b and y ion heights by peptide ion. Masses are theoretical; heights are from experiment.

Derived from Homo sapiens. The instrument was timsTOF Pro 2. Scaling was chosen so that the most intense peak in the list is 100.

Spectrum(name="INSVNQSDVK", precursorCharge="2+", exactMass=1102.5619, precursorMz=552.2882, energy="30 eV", mz=[246.181,315.166,361.208,414.235,448.240,528.278,576.299,690.342,743.368,789.410,858.395,876.442,990.485], intensity=[15,17,16,11,22,17,40,80,12,30,9,100,50], label=["y2","b3","y3","b4","y4","b5","y5","y6","b7","y7","b8","y8","y9"])

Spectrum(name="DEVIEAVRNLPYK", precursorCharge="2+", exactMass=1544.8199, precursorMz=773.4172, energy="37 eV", mz=[245.077,344.145,407.229,586.272,657.309,790.457,912.479,960.562,1026.521,1089.605,1139.605,1202.689], intensity=[82,41,86,61,68,37,81,30,54,87,100,62], label=["b2","b3","y3","b5","b6","y6","b8","y8","b9","y9","b10","y10"])

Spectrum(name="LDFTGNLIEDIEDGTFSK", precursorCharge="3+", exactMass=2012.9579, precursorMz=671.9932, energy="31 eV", mz=[381.213,477.234,482.261,539.282,648.299,654.309,761.383,783.352,874.467,896.436,1011.463,1140.505], intensity=[30,54,54,29,46,40,67,85,30,43,100,67], label=["y3","b4","y4","y5","b6","y6","b7","y7","b8","y8","y9","y10"])

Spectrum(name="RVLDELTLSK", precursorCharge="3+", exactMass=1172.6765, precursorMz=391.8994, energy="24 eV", mz=[234.145,347.229,369.261,414.235,448.277,484.288,561.361,613.330,690.403,726.414], intensity=[20,14,27,27,27,59,24,100,14,10], label=["y2","y3","b3","b7(2+)","y4","b4","y5","b5","y6","b6"])

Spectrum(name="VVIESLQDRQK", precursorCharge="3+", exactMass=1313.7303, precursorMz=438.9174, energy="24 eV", mz=[394.225,431.272,437.741,502.262,546.299,558.804,608.338,674.358,787.442,874.474,1003.517], intensity=[4,48,23,100,40,43,53,34,18,39,17], label=["y6(2+)","y3","y7(2+)","y8(2+)","y4","y9(2+)","y10(2+)","y5","y6","y7","y8"])

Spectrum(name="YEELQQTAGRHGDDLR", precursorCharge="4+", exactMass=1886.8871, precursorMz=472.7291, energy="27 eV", mz=[288.203,293.113,403.230,422.156,463.234,498.752,518.257,535.240,549.276,575.278,613.305,663.298,677.335,712.337,733.877,791.357], intensity=[54,100,34,51,27,23,48,55,79,43,72,55,52,63,89,37], label=["y2","b2","y3","b3","y8(2+)","y9(2+)","y4","b4","y10(2+)","y5","y11(2+)","b5","y12(2+)","y6","y13(2+)","b6"])

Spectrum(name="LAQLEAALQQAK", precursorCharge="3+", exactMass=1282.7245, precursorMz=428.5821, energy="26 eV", mz=[346.208,426.271,474.267,555.314,587.351,658.388,697.388,729.425,971.552], intensity=[12,100,27,45,76,60,54,83,43], label=["y3","b4","y4","b5","y5","y6","b7","y7","y9"])

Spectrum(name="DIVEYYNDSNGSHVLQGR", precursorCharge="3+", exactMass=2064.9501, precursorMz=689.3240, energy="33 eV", mz=[229.118,328.187,457.229,473.283,527.773,572.352,585.286,620.293,642.308,709.410,723.840,796.442,805.371,853.464,869.893,919.427,1054.539,1169.566,1283.609,1446.672], intensity=[46,65,33,39,40,32,22,45,30,32,100,35,61,29,16,51,15,18,20,15], label=["b2","b3","b4","y4","y10(2+)","y5","y11(2+)","b5","y12(2+)","y6","y13(2+)","y7","y14(2+)","y8","y15(2+)","y16(2+)","y10","y11","y12","y13"])

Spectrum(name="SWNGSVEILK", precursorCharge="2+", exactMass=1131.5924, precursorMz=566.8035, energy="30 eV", mz=[260.197,274.119,373.281,388.162,445.183,502.324,601.392,688.424,745.445,760.326,859.488], intensity=[37,27,19,4,16,32,59,28,52,18,100], label=["y2","b2","y3","b3","b4","y4","y5","y6","y7","b7","y8"])

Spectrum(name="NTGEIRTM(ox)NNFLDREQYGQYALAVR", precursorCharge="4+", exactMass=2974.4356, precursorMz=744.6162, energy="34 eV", mz=[345.224,346.708,402.162,458.309,529.346,574.262,647.796,692.409,704.338,772.395,784.894,820.468,841.436,877.489,904.423,914.971,968.453,971.992,1040.552,1049.984,1078.495,1142.524,1259.574], intensity=[77,73,71,35,53,69,73,100,30,44,86,61,57,26,67,71,21,48,69,45,45,51,20], label=["y3","y6(2+)","b4","y4","y5","b10(2+)","b11(2+)","y6","b12(2+)","b7","y13(2+)","y7","y14(2+)","y8","b15(2+)","y15(2+)","b16(2+)","y16(2+)","y9","b17(2+)","b18(2+)","b19(2+)","b21(2+)"])

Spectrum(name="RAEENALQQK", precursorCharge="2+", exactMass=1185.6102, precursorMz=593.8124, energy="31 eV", mz=[357.188,403.230,486.231,516.314,587.351,600.274,671.311,701.394,784.395,830.437,912.453,1030.516,1040.512], intensity=[31,100,40,72,7,18,71,21,81,37,77,16,76], label=["b3","y3","b4","y4","y5","b5","b6","y6","b7","y7","b8","y9","b9"])